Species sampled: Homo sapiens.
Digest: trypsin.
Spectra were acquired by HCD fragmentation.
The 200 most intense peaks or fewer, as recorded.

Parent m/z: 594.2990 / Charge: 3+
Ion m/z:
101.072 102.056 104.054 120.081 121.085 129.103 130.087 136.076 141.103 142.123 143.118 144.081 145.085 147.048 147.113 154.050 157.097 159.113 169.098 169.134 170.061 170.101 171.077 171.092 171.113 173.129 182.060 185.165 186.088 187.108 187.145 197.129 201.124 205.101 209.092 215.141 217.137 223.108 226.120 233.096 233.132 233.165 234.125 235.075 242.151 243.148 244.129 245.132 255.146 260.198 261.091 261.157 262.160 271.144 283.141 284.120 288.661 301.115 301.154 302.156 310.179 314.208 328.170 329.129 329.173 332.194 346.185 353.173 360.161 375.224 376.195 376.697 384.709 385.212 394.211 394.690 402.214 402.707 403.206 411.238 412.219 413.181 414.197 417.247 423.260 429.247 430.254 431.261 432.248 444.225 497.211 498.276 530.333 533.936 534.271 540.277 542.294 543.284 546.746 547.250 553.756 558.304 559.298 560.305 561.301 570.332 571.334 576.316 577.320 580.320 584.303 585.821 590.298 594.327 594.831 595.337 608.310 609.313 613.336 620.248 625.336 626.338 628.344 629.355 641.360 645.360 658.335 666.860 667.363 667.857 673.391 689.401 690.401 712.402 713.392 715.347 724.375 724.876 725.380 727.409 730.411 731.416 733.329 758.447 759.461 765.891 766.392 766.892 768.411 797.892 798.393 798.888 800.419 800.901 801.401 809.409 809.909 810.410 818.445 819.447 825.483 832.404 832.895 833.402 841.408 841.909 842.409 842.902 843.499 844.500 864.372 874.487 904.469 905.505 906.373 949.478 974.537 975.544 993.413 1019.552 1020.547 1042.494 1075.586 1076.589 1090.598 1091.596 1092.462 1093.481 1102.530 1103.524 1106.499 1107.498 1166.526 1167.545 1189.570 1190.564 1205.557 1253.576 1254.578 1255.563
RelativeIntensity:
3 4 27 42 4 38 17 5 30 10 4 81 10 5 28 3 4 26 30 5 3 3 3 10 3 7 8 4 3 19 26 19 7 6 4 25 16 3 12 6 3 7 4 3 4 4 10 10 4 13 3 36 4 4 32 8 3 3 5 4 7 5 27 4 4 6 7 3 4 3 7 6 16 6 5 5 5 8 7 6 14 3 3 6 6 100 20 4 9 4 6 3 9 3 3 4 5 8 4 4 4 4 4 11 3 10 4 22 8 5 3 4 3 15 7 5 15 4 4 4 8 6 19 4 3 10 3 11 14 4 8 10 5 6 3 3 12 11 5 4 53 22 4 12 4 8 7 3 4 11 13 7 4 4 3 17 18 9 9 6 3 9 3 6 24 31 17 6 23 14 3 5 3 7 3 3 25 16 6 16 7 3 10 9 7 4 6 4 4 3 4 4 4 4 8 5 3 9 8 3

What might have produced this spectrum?
VSM[Oxidation]DNRLMELFPANK (high, 99%)

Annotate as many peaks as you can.
147.113 = y1, 261.157 = y2, 332.194 = y3, 429.247 = y4, 576.316 = y5, 288.661 = y5^2, 689.401 = y6, 818.445 = y7, 949.478 = y8, 666.860 = y11^2, 724.375 = y12^2, 797.892 = y13^2, 841.408 = y14^2, 187.108 = b2, 360.161 = b6^2, 832.404 = b7, 546.746 = b9^2, 129.103 = y1-H2O, 130.087 = y1-NH3, 243.148 = y2-H2O, 244.129 = y2-NH3, 411.238 = y4-H2O, 412.219 = y4-NH3, 765.891 = y13-CH4SO^2, 809.409 = y14-CH4SO^2, 832.895 = y14-NH3^2, 169.098 = b2-H2O, 159.113 = a2, 283.141 = internal PAN, 102.056 = immonium E, 104.054 = immonium M, 120.081 = immonium F, 121.085 = immonium F M+1, 170.101 = b2-H2O M+1, 262.160 = y2 M+1, 430.254 = y4 M+1, 431.261 = y4 M+2, 547.250 = b9^2 M+1, 577.320 = y5 M+1, 667.363 = y11^2 M+1, 690.401 = y6 M+1, 724.876 = y12^2 M+1, 725.380 = y12^2 M+2, 766.392 = y13-CH4SO^2 M+1, 766.892 = y13-CH4SO^2 M+2, 798.393 = y13^2 M+1, 798.888 = y13^2 M+2, 809.909 = y14-CH4SO^2 M+1, 810.410 = y14-CH4SO^2 M+2, 819.447 = y7 M+1, 833.402 = y14-NH3^2 M+1, 841.909 = y14^2 M+1, 842.409 = y14^2 M+2

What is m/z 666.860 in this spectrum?
The m/z 666.860 peak is y11^2, meaning the last 11 residues (NRLMELFPANK), charge 2+.

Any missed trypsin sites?
Yes, 1: after R6.